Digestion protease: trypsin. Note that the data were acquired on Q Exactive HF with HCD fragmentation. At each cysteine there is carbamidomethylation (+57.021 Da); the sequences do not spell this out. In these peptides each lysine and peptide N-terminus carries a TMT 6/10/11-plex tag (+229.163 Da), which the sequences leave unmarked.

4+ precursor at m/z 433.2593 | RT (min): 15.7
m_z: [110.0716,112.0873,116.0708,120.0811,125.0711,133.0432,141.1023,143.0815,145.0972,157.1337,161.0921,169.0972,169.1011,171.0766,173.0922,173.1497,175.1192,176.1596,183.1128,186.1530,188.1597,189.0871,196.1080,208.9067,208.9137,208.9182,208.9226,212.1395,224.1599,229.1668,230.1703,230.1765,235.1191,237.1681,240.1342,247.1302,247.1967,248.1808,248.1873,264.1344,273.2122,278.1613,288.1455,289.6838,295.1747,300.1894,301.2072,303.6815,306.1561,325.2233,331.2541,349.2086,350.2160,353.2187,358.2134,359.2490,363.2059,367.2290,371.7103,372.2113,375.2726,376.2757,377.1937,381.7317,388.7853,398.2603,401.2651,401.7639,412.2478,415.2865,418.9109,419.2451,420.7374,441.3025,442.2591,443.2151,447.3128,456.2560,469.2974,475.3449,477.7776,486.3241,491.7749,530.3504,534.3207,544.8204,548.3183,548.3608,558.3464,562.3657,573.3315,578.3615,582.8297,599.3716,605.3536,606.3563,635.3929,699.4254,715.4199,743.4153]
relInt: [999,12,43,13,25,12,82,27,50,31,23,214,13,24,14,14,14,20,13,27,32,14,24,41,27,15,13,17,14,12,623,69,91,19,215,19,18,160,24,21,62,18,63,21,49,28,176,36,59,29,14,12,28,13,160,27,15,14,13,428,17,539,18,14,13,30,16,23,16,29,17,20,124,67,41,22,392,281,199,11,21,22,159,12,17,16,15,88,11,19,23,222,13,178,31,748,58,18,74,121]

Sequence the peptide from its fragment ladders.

The 4+ precursor at m/z 433.2593 corresponds to a neutral mass of 1729.008 Da.

y ladder (C-terminus first), start = water + proton (19.018):
y1 376.2757: +357.2579 = K(+229.16)
y2 447.3128: +71.0371 = A
y3 548.3608: +101.0480 = T
y4 635.3929: +87.0321 = S
Gap between the last y ion and the whole peptide (MH+): 1094.62 = a gap (residues unknown)

b series from the N-terminal end, starting value H+ (1.007):
b1 301.2072: +300.1999 = A with the terminal +229.16
b2 398.2603: +97.0531 = P
b3 469.2974: +71.0371 = A
b4 606.3563: +137.0589 = H
b5 743.4153: +137.0590 = H

Given the precursor mass, the b ion at 743.4153 and the y ion at 635.3929 break bonds that are 352.21 apart: a gap (residues unknown)

Result: APAHH<352.21>STAK, incomplete where a mass is shown.

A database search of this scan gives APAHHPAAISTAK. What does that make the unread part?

352.21: PAAI, 352.211 by calculation
Peptide mass: 1729.004 Da (calculated).

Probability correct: 99%
Ions assigned: 376.28 is y1 | 447.31 is y2 | 224.16 is y2^2 | 548.36 is y3 | 635.39 is y4 | 301.21 is b1 | 398.26 is b2 | 469.30 is b3 | 606.36 is b4 | 303.68 is b4^2 | 743.42 is b5 | 372.21 is b5^2 | 420.74 is b6^2 | 456.26 is b7^2 | 491.77 is b8^2 | 548.32 is b9^2 | 359.25 is y1-NH3 | 530.35 is y3-H2O | 363.21 is b5-H2O^2 | 582.83 is b10-H2O^2 | 273.21 is a1 | 441.30 is a3 | 578.36 is a4 | 715.42 is a5 | 141.10 is int PA-CO | 143.08 is int AA | 145.10 is int TA-CO | 161.09 is int ST-CO | 169.10 is int PA | 171.08 is int ST-H2O | 173.09 is int TA | 189.09 is int ST | 235.12 is int HP | 240.13 is int PAA | 306.16 is int PAH | 353.22 is int PAAI | 377.19 is int HPAA | 443.22 is int PAHH | 110.07 is immonium H | 230.17 is whole tag